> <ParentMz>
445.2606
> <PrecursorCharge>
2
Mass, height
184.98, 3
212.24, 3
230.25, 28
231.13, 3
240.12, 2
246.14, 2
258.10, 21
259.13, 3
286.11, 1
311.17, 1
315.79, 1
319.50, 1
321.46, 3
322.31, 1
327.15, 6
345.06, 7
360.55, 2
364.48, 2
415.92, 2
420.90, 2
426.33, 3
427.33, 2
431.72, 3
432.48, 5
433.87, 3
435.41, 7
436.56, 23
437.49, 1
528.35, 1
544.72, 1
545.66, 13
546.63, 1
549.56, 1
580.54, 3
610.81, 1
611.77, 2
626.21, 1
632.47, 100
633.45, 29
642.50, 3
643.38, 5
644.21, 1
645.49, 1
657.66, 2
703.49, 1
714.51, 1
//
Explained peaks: 230.25 -> a2, 240.12 -> b2-H2O, 246.14 -> y2, 258.10 -> b2, 436.56 -> precursor-H2O 2+, 632.47 -> y6, 633.45 -> y6 isotope
Candidates:
* TRSEAVVK: strong
Modified residues: none
Chemical formula: C37H68N12O13
Monoisotopic mass: 888.5029 Da
Error: +4.2 ppm
Explained intensity: 66%
Bond coverage: 2 of 7
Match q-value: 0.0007
From protein: RRM domain-containing protein (M408DRAFT_325750, A0A0C3BBV8)
Taxon: Serendipita vermifera
Observed mass: 888.507 Da
Order not fixed by the main ion series: T1-R2, S3-V6, V7-K8

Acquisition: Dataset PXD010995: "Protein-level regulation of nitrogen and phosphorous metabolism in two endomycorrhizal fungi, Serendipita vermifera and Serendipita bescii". The sample derives from Serendipita vermifera MAFF 305830. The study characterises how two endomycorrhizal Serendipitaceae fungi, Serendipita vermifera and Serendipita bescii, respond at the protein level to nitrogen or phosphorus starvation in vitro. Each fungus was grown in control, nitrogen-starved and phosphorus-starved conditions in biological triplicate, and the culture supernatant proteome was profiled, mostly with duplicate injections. Sample conditions: method: 2D LC-MS/MS, LTQ Orbitrap. The proteins underwent trypsin digestion. Fragment tolerance: 0.5 m/z.